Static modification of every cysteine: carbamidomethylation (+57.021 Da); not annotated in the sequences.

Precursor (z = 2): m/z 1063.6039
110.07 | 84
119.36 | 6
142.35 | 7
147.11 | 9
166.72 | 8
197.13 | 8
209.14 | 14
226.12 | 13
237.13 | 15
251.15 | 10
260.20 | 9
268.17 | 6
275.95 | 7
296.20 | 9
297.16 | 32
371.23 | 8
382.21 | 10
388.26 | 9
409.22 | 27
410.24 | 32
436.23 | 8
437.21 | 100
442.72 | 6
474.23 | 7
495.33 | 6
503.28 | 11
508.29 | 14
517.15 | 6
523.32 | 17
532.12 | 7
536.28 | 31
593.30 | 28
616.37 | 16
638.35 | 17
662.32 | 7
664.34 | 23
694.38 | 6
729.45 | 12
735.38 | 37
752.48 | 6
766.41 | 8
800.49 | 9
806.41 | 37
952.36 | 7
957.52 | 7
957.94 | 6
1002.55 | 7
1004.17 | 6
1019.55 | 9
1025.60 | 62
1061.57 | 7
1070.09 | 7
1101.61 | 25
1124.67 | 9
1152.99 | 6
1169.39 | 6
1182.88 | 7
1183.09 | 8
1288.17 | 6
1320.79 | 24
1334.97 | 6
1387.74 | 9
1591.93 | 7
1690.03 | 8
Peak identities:
147.11: y1 +K
260.20: y2 +L
388.26: y3 +Q
503.28: y4 +D
616.37: y5 +I
729.45: y6 +L
800.49: y7 +A
1025.60: y9 +PQ
1124.67: y10 +V
1320.79: y12 +PV
437.21: b4
536.28: b5 +V
593.30: b6 +G
664.34: b7 +A
735.38: b8 +A
806.41: b9 +A
1002.55: b11 +PV
1101.61: b12 +V
371.23: y3-17
409.22: a4
508.29: a5
197.13: internal PV
209.14: internal HV-28
226.12: internal PQ
237.13: internal HV
251.15: internal IH
268.17: internal APV
296.20: internal PVV
297.16: internal PQA
410.24: internal PQAL
523.32: internal PQALI
638.35: internal PQALID
110.07: imm H
Shortlist:
  DAIHVGAAAPVVPQALIDQLK	0.99
Modified residues: none; Molecular formula: C96H160N26O28; Precursor mass error: +1.7 ppm; Source protein: Protein-L-isoaspartate(D-aspartate) O-methyltransferase (PCMT1, P22061); Residues: 154-174; Precursor neutral mass: 2125.193 Da; Order not shown by the fragments: D1-H4, P10-V11, P13-Q14

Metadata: Species: Homo sapiens. Sample details: clinical group: histologically normal; time: adult; material: esophagus; extract: basic reversed-phase peptide fractionation; method: basic reversed-phase fractionation, LTQ Orbitrap Velos; fraction: 13. Method used for fragmentation: HCD.